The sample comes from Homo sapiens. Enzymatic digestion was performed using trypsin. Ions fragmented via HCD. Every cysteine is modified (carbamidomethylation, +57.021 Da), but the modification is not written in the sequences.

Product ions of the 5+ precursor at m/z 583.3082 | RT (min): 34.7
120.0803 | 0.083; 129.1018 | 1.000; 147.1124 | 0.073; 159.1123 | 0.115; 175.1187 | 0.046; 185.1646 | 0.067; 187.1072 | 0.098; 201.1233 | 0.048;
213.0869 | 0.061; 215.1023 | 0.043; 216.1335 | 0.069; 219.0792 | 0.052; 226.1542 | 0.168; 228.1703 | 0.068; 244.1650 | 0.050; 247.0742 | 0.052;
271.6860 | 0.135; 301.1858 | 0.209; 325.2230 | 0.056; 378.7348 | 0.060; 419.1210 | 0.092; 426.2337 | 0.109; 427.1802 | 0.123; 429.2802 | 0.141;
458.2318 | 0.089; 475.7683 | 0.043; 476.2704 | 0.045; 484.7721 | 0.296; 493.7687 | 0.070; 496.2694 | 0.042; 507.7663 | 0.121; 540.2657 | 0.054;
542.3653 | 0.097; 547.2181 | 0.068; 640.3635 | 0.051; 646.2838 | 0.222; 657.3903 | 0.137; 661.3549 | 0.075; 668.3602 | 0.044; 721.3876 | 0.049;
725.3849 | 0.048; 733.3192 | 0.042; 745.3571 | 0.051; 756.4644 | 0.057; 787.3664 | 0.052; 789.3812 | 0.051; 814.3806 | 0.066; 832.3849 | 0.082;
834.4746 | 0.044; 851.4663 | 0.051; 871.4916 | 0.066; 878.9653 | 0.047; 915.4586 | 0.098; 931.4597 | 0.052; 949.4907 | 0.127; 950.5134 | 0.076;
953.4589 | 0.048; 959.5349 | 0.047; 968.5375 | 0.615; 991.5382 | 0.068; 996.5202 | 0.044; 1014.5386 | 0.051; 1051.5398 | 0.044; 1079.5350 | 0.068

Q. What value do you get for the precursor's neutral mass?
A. 2911.505 Da. Working: subtract the proton mass 1.00728 from the m/z, then multiply by 5.

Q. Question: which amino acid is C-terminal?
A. That is lysine (K).

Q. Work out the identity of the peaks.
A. y1 at 147.1124; y2 at 244.1650; y3 at 301.1858; y4 at 429.2802; y5 at 542.3653; y5++ at 271.6860; y6 at 657.3903; y7 at 756.4644; y7++ at 378.7348; y8 at 871.4916; y9 at 968.5375; y9++ at 484.7721; y16++ at 878.9653; y18++ at 991.5382; y18+++ at 661.3549; b2 at 228.1703; b6 at 646.2838; b7 at 745.3571; b8 at 832.3849; b9 at 931.4597; y1-H2O at 129.1018; y2-H2O at 226.1542; y6-NH3 at 640.3635; y9-H2O++ at 475.7683; y18-CH4SO++ at 959.5349; b8-H2O at 814.3806; int(VS-CO) at 159.1123; int(VS) at 187.1072; int(PD) at 213.0869; int(DV) at 215.1023; int(DM-CO) at 219.0792; int(DM) at 247.0742; int(VPK) at 325.2230; int(GDMD) at 419.1210; int(PDVD) at 427.1802; int(PDVDI) at 540.2657; int(PDVDIK) at 668.3602; y9-H2O++ iso1 at 476.2704

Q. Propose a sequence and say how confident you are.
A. VKGDMDVSVPKVEGEM(+15.99)KVPDVDIKGPK
Match confidence: very strong